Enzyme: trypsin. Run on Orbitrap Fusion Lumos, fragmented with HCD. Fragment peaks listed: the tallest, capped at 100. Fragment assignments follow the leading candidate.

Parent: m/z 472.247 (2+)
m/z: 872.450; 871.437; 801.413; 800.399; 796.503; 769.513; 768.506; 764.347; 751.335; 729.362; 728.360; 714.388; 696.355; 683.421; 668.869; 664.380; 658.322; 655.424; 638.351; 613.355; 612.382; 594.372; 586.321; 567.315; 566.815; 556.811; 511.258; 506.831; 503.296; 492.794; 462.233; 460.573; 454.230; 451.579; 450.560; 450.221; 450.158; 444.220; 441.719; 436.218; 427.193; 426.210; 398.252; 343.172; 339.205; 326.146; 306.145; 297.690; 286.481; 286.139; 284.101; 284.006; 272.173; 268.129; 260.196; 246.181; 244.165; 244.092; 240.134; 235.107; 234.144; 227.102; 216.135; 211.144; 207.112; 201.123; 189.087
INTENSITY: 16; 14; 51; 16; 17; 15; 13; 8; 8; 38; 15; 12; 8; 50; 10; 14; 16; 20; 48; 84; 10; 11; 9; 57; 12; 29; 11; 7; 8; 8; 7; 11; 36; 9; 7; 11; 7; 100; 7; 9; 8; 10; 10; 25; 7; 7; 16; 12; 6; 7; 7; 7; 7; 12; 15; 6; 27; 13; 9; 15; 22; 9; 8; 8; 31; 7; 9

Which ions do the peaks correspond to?
y2 234.144
y4 454.230
y5 567.315
y6 638.351
y7 801.413
y8 872.450
b3 306.145
y2-H2O 216.135
y4-H2O 436.218

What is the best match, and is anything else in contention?
AAYAIGYSK [confident, 99%]

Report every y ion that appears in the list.
y2, y4, y5, y6, y7 and y8.

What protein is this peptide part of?
Glutathione S-transferase-like protein (CTHT_0066360, G0SGH6, Chaetomium thermophilum), residues 106 to 114.

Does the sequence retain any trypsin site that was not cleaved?
None.

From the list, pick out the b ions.
b3.